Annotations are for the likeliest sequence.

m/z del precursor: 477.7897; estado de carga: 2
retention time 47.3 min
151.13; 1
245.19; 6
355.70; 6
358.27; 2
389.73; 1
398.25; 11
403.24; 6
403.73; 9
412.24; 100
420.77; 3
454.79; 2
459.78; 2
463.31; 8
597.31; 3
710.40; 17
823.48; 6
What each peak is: 245.19 [y2] | 358.27 [y3] | 597.31 [b6] | 710.40 [b7] | 355.70 [b7^2+] | 823.48 [b8] | 412.24 [b8^2+] | 403.24 [b8-H2O^2+] | 403.73 [b8-NH3^2+]
Interpretation: RGAPQSLLL
P(correct): 0.40
Close rivals: GRSPAQILL (prob. 0.40)
Different peptides fit this precursor.

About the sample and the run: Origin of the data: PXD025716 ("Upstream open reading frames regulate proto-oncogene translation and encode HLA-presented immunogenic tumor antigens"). The sample derives from Homo sapiens. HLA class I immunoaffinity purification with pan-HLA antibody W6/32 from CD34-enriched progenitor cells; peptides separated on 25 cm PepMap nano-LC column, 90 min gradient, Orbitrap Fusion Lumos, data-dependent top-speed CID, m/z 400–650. Sample details: material: CD34-enriched hematopoietic progenitor cells from mobilized blood; clinical group: benign (no hematological malignancy); extract: HLA class I peptides (W6/32 immunoaffinity); method: nano-LC-MS/MS, Orbitrap Fusion Lumos, CID, positive. Digestion: none; peptides measured without protease treatment. Fragmentation technique: CID.